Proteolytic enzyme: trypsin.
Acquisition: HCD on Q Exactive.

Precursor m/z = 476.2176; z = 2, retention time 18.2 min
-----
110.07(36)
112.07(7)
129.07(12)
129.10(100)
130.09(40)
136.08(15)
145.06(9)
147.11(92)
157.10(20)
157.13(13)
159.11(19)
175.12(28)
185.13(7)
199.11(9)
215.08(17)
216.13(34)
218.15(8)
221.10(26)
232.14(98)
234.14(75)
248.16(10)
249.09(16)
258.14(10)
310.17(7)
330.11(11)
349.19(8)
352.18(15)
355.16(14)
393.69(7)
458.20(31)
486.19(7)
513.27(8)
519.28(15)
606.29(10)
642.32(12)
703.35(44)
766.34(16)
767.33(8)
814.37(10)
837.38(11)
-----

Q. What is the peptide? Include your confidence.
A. M[Oxidation]TPEQMAK 99%

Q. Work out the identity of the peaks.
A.
129.10,y1-H2O
130.09,y1-NH3
147.11,y1
218.15,y2
221.10,a2
249.09,b2
352.18,y6^2
355.16,internal-PEQ
393.69,y7-H2O^2
606.29,y5
703.35,y6

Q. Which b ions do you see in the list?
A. b2.